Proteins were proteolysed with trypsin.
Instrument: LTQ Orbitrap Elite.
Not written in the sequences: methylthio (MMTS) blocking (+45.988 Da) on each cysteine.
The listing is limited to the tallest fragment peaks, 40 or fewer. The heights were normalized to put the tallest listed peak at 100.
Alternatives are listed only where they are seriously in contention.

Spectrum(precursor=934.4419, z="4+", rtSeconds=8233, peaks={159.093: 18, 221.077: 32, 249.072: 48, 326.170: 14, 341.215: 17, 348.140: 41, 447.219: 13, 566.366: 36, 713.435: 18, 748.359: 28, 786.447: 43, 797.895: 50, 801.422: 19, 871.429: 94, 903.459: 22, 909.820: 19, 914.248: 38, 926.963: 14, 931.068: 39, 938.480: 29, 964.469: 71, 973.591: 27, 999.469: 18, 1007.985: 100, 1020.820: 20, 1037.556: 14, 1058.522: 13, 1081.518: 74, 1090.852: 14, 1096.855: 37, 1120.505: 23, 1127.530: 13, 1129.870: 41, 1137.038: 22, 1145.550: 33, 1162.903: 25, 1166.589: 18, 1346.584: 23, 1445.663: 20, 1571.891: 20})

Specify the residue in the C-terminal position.
R, arginine.

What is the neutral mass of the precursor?
Using (m/z − 1.00728) × 4, the mass is 3733.738 Da.

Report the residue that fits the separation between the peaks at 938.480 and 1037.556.
Gap: 99.076 | Match: valine (V) | Residue mass: 99.068

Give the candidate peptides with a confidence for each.
CVVVDISKDDPEVQFSWFVDDVEVHTAQTQPR
Confidence: very strong, 99%

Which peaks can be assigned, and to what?
  1007.985 y17^2
  871.429 y15^2
  1081.518 y18^2
  964.469 y16^2
  797.895 y14^2
  249.072 b2
  348.140 b3
  1129.870 y29^3
  1096.855 y28^3
  1145.550 y19^2
  221.077 a2
  938.480 y8
  748.359 y13^2
  1162.903 y30^3
  1346.584 b12
  1120.505 b10
  1137.038 y19-17^2
  1020.820 y26^3
  1445.663 b13
  801.422 y7
  159.093 W immonium
  1166.589 y10
  999.469 y17-17^2
  326.170 int(PEV)
  1037.556 y9
  1058.522 y27^3

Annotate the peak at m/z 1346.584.
Assignment for m/z 1346.584: b12, i.e. the first 12 residues (CVVVDISKDDPE), charge 1+.